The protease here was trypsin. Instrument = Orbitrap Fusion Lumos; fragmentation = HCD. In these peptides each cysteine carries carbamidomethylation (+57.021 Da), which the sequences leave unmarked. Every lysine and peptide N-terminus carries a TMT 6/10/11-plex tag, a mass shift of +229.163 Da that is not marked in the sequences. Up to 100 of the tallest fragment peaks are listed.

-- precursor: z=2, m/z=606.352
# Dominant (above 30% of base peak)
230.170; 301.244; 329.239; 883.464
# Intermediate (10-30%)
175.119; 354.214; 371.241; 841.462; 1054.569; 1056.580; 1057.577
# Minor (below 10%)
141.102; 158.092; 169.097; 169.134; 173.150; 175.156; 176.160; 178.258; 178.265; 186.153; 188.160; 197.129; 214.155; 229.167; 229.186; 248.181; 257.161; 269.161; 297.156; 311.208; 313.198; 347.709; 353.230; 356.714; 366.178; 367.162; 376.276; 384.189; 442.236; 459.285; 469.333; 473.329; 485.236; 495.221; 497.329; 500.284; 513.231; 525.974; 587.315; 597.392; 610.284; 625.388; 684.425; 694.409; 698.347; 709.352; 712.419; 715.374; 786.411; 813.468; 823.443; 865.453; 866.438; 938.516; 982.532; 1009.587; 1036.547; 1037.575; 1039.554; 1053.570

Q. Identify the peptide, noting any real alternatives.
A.
  VPAQSEPVR	0.99

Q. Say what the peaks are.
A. {"883.464": "y8", "230.170": "cleaved tag", "301.244": "a1", "329.239": "b1", "371.241": "y3", "175.119": "y1", "354.214": "y3-NH3", "841.462": "b6", "297.156": "internal-PAQ", "513.231": "internal-PAQSE", "786.411": "y7", "866.438": "y8-NH3", "712.419": "b5", "625.388": "b4", "813.468": "a6", "497.329": "b3", "169.134": "internal-PV-CO", "197.129": "internal-PV", "587.315": "y5", "384.189": "internal-PAQS", "715.374": "y6", "257.161": "y2-NH3", "865.453": "y8-H2O", "694.409": "b5-H2O", "169.097": "internal-PA", "938.516": "b7", "158.092": "y1-NH3", "500.284": "y4", "698.347": "y6-NH3", "610.284": "internal-PAQSEP", "442.236": "y8(2+)", "597.392": "a4", "141.102": "internal-PA-CO", "684.425": "a5", "1009.587": "a8", "1037.575": "b8", "469.333": "a3", "353.230": "y3-H2O"}

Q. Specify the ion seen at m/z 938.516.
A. m/z 938.516, ion b7, the first 7 residues (VPAQSEP), charge 1+.